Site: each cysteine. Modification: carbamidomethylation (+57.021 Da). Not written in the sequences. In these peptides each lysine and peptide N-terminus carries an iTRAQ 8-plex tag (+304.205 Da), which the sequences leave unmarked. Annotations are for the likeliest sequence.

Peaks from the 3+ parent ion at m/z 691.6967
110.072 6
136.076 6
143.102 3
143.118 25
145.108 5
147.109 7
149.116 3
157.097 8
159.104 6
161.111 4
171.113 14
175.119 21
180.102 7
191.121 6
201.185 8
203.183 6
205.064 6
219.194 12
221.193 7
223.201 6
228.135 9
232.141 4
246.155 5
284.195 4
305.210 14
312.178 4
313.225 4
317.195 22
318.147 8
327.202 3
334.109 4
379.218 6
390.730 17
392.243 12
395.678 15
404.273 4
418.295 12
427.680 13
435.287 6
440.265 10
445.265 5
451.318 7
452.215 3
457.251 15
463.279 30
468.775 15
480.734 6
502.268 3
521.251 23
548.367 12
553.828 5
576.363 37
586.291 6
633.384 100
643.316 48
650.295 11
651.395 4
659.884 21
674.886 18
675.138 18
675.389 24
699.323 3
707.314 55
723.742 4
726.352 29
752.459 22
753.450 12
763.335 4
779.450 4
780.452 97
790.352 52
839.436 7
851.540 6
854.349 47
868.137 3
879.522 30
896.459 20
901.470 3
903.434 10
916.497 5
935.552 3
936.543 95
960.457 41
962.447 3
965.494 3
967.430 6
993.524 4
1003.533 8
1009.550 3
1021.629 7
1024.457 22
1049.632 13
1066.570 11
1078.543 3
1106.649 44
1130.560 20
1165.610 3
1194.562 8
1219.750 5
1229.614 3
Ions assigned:
y1 +R 175.119
y2 +A 246.155
y3 +A 317.195
y5 +GM(ox) 521.251
y6 +E 650.295
y7 +G 707.314
y8 +M(ox) 854.349
y8 2+ 427.680
y9 +I 967.430
y10 +G 1024.457
y12 +GL 1194.562
b1 +S 392.243
b2 +A 463.279
b3 +I 576.363
b4 +G 633.384
b5 +F 780.452
b6 +V 879.522
b7 +G 936.543
b8 +L 1049.632
b9 +G 1106.649
b10 +I 1219.750
y5-CH4SO 457.251
y6-CH4SO 586.291
y7-CH4SO 643.316
y8-CH4SO 790.352
y8-CH4SO 2+ 395.678
y9-CH4SO 903.434
y10-CH4SO 960.457
y12-CH4SO 1130.560
b2-H2O 445.265
a2 435.287
a3 548.367
a5 752.459
a8 1021.629
internal IG-CO 143.118
internal VG 157.097
internal IG 171.113
internal M(ox)G 205.064
internal GLG 228.135
internal LGI 284.195
internal GIM(ox) 318.147
internal VGLG 327.202
internal M(ox)GE 334.109
whole tag 305.210
Best candidate: SAIGFVGLGIM(ox)GEGM(ox)AAR
Match probability: 99%
Elemental formula: C82[13C]7H149N24[15N]O27S2
Calculated monoisotopic mass: 2072.0701 Da
Mass error: -0.9 ppm
Share of listed intensity explained: 71%
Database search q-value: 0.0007
Protein: 6-phosphogluconate dehydrogenase NADP-binding domain-containing protein (PTTT1_LOCUS2294, A0A8J9X0U6)
Location: 2-19
Observed mass: 2072.068 Da
Residues the ladder does not order: G14-M15

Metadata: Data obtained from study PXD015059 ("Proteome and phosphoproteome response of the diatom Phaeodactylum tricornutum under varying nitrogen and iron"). Species: Phaeodactylum tricornutum. Sample conditions: material: cells. Digested with trypsin. Instrument | LTQ Orbitrap Velos.